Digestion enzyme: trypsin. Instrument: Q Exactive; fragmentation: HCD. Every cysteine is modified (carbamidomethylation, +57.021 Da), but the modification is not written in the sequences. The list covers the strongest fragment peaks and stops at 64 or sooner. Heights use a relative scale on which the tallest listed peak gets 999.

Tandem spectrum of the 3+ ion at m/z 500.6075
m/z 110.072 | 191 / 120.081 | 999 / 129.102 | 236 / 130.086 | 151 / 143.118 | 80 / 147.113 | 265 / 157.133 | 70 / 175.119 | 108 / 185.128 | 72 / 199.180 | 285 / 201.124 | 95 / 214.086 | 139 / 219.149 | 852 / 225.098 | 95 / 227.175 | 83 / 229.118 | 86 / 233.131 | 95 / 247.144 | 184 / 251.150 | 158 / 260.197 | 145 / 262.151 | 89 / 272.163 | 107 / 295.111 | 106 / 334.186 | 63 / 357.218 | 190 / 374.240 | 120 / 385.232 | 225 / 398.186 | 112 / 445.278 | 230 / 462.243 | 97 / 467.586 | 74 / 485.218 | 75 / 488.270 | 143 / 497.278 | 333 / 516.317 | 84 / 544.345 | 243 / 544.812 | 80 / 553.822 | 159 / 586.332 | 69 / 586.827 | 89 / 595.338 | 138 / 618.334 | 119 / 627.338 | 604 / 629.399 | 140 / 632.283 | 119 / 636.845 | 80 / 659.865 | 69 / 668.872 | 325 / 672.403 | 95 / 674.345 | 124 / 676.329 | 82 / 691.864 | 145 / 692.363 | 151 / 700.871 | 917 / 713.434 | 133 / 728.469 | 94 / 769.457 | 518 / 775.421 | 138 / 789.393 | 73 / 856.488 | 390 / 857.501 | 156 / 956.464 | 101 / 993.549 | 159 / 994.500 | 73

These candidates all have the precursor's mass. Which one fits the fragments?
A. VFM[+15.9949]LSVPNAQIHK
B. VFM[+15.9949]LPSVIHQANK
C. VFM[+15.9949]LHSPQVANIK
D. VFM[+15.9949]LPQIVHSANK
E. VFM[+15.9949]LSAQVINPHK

C fits best. Matched b and y ions stand at 7 for A, 7 for B, 16 for C, 7 for D and 7 for E.

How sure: 99%
Identified fragments: 147.11 = y1; 260.20 = y2; 374.24 = y3; 445.28 = y4; 544.35 = y5; 672.40 = y6; 769.46 = y7; 385.23 = y7^2; 856.49 = y8; 993.55 = y9; 497.28 = y9^2; 553.82 = y10^2; 627.34 = y11^2; 700.87 = y12^2; 467.59 = y12^3; 247.14 = b2; 956.46 = b8; 129.10 = y1-H2O; 130.09 = y1-NH3; 357.22 = y3-NH3; 488.27 = y9-H2O^2; 544.81 = y10-H2O^2; 595.34 = y11-CH4SO^2; 618.33 = y11-H2O^2; 668.87 = y12-CH4SO^2; 691.86 = y12-H2O^2; 692.36 = y12-NH3^2; 219.15 = a2; 225.10 = HS internal; 251.15 = LH internal; 295.11 = FM[+15.9949] internal; 398.19 = M[+15.9949]LH internal; 485.22 = M[+15.9949]LHS internal; 110.07 = imm. H; 120.08 = imm. F